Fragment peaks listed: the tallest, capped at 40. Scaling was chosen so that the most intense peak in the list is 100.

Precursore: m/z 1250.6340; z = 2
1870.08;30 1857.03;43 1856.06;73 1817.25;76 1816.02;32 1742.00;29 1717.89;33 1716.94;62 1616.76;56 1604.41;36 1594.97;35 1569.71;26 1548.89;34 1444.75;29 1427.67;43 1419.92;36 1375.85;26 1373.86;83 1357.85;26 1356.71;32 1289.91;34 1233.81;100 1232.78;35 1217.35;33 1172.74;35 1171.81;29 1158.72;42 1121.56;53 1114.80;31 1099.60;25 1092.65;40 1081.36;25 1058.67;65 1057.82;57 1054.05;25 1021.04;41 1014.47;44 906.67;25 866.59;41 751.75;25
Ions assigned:
906.67,y7
1014.47,b10
1057.82,y18++
1099.60,a11
1158.72,y9
1171.81,y20++
1373.86,y11
1594.97,b15
1716.94,y14
1717.89,y14 M+1
1742.00,b16
1816.02,y15
1870.08,y16-NH3
Rank 1: TGDIQVAVTEIQSHDFIQEEIK (90%)
Backbone bonds with an ion: 9 of 21 | Measured neutral mass: 2499.253 Da | Residues whose order the peaks leave open: T1-G2, D3-I4, Q5-A7, T9-E10, Q12-S13, H14-D15, I17-K22

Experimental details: The study covers Bathymodiolus thermophilus and Bathymodiolus azoricus. Sample details: material: gill tissue. Cleavage enzyme: trypsin. Fragments were measured at unit resolution, so match them within 0.5 m/z.